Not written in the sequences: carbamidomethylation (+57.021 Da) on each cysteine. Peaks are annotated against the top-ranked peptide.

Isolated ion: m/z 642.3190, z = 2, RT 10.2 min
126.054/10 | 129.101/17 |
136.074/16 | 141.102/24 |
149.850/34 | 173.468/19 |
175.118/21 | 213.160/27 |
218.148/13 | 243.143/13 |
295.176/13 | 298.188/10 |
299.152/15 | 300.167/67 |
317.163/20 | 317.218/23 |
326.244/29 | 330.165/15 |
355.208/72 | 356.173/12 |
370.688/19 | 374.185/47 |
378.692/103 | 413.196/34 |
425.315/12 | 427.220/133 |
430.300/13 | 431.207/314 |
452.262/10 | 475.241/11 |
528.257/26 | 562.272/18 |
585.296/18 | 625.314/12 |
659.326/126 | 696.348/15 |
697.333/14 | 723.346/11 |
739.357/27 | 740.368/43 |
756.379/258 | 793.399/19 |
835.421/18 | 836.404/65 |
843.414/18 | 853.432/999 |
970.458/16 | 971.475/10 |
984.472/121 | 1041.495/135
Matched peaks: 853.432 is y7 | 431.207 is b3 | 756.379 is y6 | 1041.495 is y9 | 427.220 is y7^2+ | 659.326 is y5 | 984.472 is y8 | 378.692 is y6^2+ | 300.167 is b2 | 836.404 is y7-NH3 | 413.196 is b3-H2O | 739.357 is y6-NH3 | 528.257 is b4 | 175.118 is y1 | 562.272 is y4 | 835.421 is y7-H2O | 330.165 is y5^2+ | 625.314 is b5 | 475.241 is y3
Leading candidate: K(+114.04)GMPPPSNWR
Match probability: 0.99
Other contenders: none found
Elemental formula: C56H86N18O15S; Monoisotopic mass: 1282.6241 Da; Error: -0.5 ppm; Matched intensity: 80%; Bond coverage: 8 of 9; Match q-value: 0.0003; Stretches of unproven order: N8-W9

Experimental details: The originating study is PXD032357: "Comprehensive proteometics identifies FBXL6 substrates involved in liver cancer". The sample originates from Mus musculus. The sample: material: liver tissue; health: hepatocellular carcinoma. The digestion used trypsin. MS instrument: Orbitrap Fusion | fragmentation: HCD.